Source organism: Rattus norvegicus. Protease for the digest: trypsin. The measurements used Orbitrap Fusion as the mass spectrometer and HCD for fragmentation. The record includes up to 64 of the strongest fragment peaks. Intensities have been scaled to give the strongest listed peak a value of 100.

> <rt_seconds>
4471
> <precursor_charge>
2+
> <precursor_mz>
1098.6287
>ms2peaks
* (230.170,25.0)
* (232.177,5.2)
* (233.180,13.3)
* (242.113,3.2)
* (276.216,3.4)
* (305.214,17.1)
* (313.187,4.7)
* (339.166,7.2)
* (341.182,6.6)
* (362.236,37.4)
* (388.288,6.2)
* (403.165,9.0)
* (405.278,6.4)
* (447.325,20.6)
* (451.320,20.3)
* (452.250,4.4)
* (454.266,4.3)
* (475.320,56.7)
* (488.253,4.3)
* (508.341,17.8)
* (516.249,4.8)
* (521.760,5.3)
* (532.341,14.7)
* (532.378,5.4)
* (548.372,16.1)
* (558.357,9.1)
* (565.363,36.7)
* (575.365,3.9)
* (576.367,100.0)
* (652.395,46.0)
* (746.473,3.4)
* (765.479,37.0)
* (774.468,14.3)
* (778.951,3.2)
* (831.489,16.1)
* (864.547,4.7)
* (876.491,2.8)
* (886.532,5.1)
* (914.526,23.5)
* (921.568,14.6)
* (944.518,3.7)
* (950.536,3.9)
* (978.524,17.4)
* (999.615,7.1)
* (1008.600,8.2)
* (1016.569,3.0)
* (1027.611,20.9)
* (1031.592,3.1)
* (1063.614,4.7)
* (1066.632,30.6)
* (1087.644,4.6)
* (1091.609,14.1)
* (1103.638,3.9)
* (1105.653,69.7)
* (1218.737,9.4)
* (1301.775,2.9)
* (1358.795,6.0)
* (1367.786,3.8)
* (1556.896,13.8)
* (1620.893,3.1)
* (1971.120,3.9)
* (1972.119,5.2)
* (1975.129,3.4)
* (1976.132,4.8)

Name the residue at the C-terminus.
That is lysine (K).

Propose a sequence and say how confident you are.
[+304.2071]-GLTPTGM[+15.9949]LPSGVLSGGK[+304.2071] (0.99)

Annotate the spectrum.
int. PSG (242.113), tag ion (305.214), int. PSGV (341.182), b1 (362.236), int. PTGM[+15.9949] (403.165), a2 (447.325), y1 (451.320), int. PSGVL (454.266), b2 (475.320), y2 (508.341), int. PTGM[+15.9949]L (516.249), a3 (548.372), b3-H2O (558.357), y3 (565.363), b3 (576.367), y4 (652.395), a5 (746.473), y5 (765.479), b5 (774.468), b6 (831.489), y6 (864.547), b7-CH4SO (914.526), y7 (921.568), a7 (950.536), b7 (978.524), y8 (1008.600), b8-CH4SO (1027.611), a8 (1063.614), p-CH4SO 2+ (1066.632), y9-H2O (1087.644), b8 (1091.609), y9 (1105.653), y10 (1218.737), y11-CH4SO (1301.775), y12-CH4SO (1358.795), b12-CH4SO (1367.786), y14-CH4SO (1556.896), y14 (1620.893)

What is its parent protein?
Protein phosphatase 3 catalytic subunit alpha (Ppp3ca, P63329), residues 425 to 441.

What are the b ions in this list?
b1, b2, b3, b5, b6, b7 and b8.

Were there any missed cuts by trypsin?
The peptide contains none.

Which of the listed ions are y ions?
y1, y2, y3, y4, y5, y6, y7, y8, y9, y10 and y14.